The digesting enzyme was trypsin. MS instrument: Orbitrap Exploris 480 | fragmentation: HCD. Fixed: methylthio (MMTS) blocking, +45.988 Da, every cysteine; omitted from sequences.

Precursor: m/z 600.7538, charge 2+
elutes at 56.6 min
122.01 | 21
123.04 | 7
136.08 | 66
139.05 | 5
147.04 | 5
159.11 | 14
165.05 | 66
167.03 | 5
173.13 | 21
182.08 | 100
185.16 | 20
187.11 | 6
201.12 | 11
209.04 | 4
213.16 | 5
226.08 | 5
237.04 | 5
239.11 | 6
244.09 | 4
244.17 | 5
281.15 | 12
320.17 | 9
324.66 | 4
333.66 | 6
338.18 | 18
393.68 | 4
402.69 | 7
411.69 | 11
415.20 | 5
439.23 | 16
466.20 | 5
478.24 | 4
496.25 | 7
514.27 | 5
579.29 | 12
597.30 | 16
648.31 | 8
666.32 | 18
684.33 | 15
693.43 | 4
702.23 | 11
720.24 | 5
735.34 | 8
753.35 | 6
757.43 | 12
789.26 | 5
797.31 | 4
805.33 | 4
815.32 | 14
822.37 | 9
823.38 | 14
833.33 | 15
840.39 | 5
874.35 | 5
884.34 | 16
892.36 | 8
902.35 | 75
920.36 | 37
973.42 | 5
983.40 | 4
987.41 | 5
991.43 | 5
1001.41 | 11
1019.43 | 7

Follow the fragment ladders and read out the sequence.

The precursor is at m/z 600.7538, its charge is 2+, and its neutral mass is 1199.493 Da.

Here is the b series, read from the N-terminus and starting from a proton (1.007):
b2 201.12: +200.11 = maybe L/I + S, or T + V; order not shown
b3 338.18: +137.06 = H
b4 439.23: +101.05 = T
b5 496.25: +57.02 = G
b6 597.30: +101.05 = T
b7 684.33: +87.03 = S
b8 833.33: +149.00 = C(+45.99)
b9 920.36: +87.03 = S
b10 1019.43: +99.07 = V
Subtract the last b ion from the whole peptide (MH+, less water): 163.06 = Y

Reading, N- to C-terminus: [gap 200.11]HTGTSCSVY (unresolved stretches are given as masses).

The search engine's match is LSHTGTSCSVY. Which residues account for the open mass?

- LS: calculated 200.116, observed 200.11
The whole peptide comes to 1199.495 Da, against 1199.493 measured.

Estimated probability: 99%
Fragment annotation: imm(Y) at 136.08 | SV-CO internal at 159.11 | a(2) at 173.13 | y(1) at 182.08 | SV internal at 187.11 | b(2) at 201.12 | SC-CO internal at 209.04 | SC internal at 237.04 | HT internal at 239.11 | y(2) at 281.15 | b(3)-H2O at 320.17 | b(7)-H2O^2 at 333.66 | b(3) at 338.18 | b(4) at 439.23 | b(5)-H2O at 478.24 | b(5) at 496.25 | b(6)-H2O at 579.29 | b(6) at 597.30 | b(7)-H2O at 666.32 | b(7) at 684.33 | a(8) at 805.33 | b(8)-H2O at 815.32 | b(8) at 833.33 | a(9) at 892.36 | b(9)-H2O at 902.35 | b(9) at 920.36 | a(10) at 991.43 | b(10)-H2O at 1001.41 | b(10) at 1019.43